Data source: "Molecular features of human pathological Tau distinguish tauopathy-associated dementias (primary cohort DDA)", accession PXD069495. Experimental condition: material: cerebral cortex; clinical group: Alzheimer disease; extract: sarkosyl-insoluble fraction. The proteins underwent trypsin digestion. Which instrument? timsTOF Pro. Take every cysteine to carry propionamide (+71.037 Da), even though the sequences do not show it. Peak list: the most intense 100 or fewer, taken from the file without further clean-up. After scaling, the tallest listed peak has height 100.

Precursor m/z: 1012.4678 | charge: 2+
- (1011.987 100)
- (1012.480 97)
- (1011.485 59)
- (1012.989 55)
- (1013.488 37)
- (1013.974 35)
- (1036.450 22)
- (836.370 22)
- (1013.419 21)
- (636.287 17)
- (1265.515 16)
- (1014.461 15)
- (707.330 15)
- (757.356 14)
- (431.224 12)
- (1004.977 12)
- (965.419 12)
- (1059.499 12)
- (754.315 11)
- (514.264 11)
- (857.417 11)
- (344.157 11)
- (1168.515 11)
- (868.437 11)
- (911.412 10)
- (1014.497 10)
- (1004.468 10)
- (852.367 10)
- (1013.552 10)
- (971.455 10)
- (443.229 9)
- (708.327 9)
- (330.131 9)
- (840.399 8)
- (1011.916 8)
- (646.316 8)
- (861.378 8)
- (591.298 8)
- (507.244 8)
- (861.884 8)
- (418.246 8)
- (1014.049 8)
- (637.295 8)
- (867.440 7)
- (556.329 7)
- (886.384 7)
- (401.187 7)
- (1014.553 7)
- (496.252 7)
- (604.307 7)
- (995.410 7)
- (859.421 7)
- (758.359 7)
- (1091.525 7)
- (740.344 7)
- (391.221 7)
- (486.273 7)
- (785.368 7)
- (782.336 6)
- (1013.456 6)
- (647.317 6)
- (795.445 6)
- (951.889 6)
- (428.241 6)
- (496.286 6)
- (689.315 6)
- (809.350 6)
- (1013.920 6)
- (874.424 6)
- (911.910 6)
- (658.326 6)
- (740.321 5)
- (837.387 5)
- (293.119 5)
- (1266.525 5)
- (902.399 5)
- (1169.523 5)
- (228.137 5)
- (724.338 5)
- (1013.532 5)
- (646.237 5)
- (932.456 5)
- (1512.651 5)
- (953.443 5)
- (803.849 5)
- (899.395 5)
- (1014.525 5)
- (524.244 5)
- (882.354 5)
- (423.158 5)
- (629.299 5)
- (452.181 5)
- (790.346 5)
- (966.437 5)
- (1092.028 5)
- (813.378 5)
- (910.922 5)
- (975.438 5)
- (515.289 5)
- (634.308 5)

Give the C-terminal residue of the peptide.
That is asparagine (N).

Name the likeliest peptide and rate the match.
TLYEEAEEANDLSQQVAN
Confidence: 0.99
Also possible: none

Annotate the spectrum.
internal EEA at 330.13; internal SQQ at 344.16; y4 at 431.22; b4 at 507.24; b5 at 636.29; b5 M+1 at 637.30; y6 at 646.32; y6 M+1 at 647.32; b6-H2O at 689.32; b6 at 707.33; b7 at 836.37; y8 at 874.42; b8 at 965.42; y9-NH3 at 971.46; b9 at 1036.45; y10 at 1059.50; b11 at 1265.52; b11 M+1 at 1266.53

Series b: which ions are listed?
b4, b5, b6, b7, b8, b9 and b11.

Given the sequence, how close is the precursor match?
The calculated value is m/z 1012.4582, and the resulting error is +9.5 ppm.

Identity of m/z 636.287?
The peak at m/z 636.287 is the ion b5, which here means the first 5 residues (TLYEE), charge 1+.